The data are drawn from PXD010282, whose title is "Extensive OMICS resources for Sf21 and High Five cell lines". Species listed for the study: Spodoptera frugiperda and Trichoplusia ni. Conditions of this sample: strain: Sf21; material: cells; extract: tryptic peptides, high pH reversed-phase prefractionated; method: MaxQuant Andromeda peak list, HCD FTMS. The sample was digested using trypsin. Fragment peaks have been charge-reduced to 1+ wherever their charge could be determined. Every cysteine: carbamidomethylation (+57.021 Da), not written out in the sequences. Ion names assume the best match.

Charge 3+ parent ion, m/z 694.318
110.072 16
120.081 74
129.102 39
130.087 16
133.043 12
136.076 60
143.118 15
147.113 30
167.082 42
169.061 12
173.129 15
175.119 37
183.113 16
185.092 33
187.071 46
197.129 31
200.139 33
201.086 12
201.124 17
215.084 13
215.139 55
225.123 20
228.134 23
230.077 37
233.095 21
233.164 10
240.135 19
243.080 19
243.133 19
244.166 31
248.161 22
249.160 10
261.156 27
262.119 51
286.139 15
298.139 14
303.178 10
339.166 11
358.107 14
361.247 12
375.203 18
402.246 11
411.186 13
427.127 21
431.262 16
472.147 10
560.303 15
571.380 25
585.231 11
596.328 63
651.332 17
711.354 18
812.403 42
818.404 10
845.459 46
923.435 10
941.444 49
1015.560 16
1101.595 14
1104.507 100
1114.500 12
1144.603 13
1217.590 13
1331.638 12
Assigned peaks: 1104.507 y9, 120.081 imm(F), 596.328 y5, 136.076 imm(Y), 941.444 y8, 812.403 y7, 175.119 y1, 233.095 a2, 243.080 b2-H2O, 711.354 y6, 375.203 internal NIF, 110.072 imm(H), 358.107 b3-H2O, 1217.590 y10, 1331.638 y11, 585.231 b5-H2O, 402.246 y3, 303.178 y2, 472.147 b4-H2O, 923.435 y8-H2O
Interpretation: EMDNIFNIYETN(+0.98)GHVQR, very high
Molecular formula: C89H133N25O31S | Share of listed intensity explained: 38% | Bonds covered: 10 of 16 | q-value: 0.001 | Order not shown by the fragments: E1-F6, G13-H14